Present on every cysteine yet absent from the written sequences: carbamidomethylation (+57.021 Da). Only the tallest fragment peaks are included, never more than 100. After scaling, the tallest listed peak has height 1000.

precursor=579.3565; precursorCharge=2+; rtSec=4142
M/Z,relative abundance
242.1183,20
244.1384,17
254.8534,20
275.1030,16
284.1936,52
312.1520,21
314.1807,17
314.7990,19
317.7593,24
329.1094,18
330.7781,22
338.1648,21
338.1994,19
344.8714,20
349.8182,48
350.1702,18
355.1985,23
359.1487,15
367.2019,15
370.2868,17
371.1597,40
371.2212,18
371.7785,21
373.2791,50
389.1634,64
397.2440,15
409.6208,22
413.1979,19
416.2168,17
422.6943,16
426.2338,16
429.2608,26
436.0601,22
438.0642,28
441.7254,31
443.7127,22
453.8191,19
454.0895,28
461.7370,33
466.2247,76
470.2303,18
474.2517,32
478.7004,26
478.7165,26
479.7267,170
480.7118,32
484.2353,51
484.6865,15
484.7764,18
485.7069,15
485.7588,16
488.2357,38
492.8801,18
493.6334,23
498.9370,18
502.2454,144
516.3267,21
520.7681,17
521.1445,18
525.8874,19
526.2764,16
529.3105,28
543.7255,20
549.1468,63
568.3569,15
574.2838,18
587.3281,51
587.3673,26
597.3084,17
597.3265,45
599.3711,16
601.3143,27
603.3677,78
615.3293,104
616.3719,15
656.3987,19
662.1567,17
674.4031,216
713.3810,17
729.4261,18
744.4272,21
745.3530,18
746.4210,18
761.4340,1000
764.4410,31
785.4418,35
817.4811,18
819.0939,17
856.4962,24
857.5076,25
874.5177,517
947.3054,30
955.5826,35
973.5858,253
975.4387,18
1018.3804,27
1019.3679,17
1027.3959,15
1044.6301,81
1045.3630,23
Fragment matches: [(284.1936, "b3"), (373.2791, "y3"), (389.1634, "int SATE"), (603.3677, "y5"), (656.3987, "b7"), (674.4031, "y6"), (761.4340, "y7"), (785.4418, "b8"), (874.5177, "y8"), (955.5826, "y9-H2O"), (973.5858, "y9"), (1044.6301, "y10")]
ID: LAVISATEILK (confidence 99%)
Molecular formula: C53H96N12O16; Backbone bonds with an ion: 8 of 10; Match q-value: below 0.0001; Protein: DnaJ heat shock protein family (Hsp40) member C13 (DNAJC13, A0AAA9SZH0); Position in protein: 1680-1690; Measured neutral mass: 1156.698 Da; Order taken from the database: I9-K11

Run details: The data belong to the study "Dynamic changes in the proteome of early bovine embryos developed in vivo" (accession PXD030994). This one is from Bos taurus. Experimental condition: strain: Holstein (donor dams); material: pooled embryos; setting: developed in vivo; time: 8-12 cell stage. Peptides were produced with trypsin as the protease. Instrument = timsTOF Pro.